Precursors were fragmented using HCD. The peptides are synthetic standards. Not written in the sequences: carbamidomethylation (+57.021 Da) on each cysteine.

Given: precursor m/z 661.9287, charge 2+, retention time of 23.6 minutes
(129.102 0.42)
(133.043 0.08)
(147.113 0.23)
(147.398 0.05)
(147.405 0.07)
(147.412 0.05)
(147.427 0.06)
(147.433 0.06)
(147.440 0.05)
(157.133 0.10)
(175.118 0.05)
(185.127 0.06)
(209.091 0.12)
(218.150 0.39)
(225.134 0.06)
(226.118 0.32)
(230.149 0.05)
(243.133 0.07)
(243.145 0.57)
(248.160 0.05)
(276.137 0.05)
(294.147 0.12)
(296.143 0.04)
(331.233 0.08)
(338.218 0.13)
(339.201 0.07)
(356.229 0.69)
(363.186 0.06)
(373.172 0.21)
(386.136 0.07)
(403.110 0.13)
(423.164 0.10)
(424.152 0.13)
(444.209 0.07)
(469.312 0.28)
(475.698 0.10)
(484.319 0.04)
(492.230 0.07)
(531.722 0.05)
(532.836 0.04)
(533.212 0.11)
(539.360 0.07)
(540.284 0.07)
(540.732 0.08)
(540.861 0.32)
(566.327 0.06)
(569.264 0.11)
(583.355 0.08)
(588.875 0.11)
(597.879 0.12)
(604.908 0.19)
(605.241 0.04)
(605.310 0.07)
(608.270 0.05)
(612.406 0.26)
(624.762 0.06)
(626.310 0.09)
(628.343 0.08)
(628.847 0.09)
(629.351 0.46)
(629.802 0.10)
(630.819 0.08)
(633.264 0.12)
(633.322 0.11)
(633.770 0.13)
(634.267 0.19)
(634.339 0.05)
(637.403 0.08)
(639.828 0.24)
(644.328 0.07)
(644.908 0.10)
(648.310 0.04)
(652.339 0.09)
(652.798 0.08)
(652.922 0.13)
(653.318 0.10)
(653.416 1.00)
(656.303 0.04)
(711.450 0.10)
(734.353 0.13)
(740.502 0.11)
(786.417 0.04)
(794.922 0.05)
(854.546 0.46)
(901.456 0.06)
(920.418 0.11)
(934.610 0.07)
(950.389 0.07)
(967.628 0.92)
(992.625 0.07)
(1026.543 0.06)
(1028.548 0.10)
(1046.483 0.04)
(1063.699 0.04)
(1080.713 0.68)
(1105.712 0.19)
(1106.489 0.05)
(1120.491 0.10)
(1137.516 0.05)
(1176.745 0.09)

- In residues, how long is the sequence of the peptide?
  12 residues in total.

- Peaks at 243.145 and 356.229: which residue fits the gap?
  Here the gap is 113.084, a match for leucine or isoleucine (L/I) with its residue mass of 113.084.

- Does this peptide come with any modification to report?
  No modifications to list.

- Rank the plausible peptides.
  NKIINKPLAIAK
ID confidence: secure, 99%
Runners-up: -

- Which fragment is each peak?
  {"147.113": "y1", "218.150": "y2", "331.233": "y3", "612.406": "y6", "740.502": "y7", "854.546": "y8", "967.628": "y9", "484.319": "y9 2+", "1080.713": "y10", "540.861": "y10 2+", "604.908": "y11 2+", "243.145": "b2", "356.229": "b3", "469.312": "b4", "583.355": "b5", "711.450": "b6", "992.625": "b9", "1105.712": "b10", "1176.745": "b11", "588.875": "b11 2+", "129.102": "y1-H2O", "225.134": "b2-H2O", "226.118": "b2-NH3", "338.218": "b3-H2O", "339.201": "b3-NH3", "566.327": "b5-NH3", "652.922": "prec-H2O 2+", "653.416": "prec-NH3 2+", "157.133": "LA-CO internal", "185.127": "LA internal"}

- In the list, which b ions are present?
  b2, b3, b4, b5, b6, b9, b10 and b11.

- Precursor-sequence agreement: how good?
  The m/z calculates to 661.9296, so the error is -1.3 ppm.

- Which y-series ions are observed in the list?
  y1, y2, y3, y6, y7, y8, y9, y10 and y11.